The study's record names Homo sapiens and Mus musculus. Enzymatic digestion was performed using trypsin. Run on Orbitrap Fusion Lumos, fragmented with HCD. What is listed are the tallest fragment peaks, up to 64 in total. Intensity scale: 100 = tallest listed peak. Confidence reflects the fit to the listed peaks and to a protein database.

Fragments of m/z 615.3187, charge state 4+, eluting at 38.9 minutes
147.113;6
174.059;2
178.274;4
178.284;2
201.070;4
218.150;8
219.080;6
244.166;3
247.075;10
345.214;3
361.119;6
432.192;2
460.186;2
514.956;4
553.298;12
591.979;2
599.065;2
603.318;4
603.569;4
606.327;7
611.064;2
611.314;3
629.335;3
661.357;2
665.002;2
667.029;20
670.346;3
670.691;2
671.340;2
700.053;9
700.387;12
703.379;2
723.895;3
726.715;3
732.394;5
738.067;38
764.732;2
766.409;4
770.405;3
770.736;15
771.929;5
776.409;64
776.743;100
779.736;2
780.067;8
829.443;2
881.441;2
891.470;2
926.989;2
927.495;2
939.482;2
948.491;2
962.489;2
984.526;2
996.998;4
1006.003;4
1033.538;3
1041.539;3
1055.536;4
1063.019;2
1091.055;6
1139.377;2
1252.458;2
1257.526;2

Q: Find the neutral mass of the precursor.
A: 2457.246 Da, the result of (m/z minus 1.00728) times 4.

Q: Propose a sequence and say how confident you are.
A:
#1 MDNVLIDDRRIHVDFSQSVAK	0.99

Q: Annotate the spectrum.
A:
y1 147.113
y2 218.150
a2 219.080
b2 247.075
b3 361.119
a4 432.192
b4 460.186
y13^3 514.956
y14^3 553.298
p-17^4 611.064
p-17^4 isotope 611.314
y16^3 629.335
y17^3 667.029
y18^3 700.053
y18^3 isotope 700.387
y19^3 738.067
y7 766.409
y13^2 771.929
y20^3 776.409
y20^3 isotope 776.743
y14^2 829.443
y8 881.441
y9-18 962.489
b18-17^2 1063.019

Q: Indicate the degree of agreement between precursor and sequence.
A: Theoretical m/z = 615.3181, thus error = +0.9 ppm.

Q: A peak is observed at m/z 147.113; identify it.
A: The peak at m/z 147.113 comes from y1, that is, the last residue (K), charge 1+.

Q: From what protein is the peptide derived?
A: Peptidyl-prolyl cis-trans isomerase-like 4 (PPIL4, Q8WUA2, Homo sapiens), residues 301 to 321 (not unique: other genes encoding it, 1).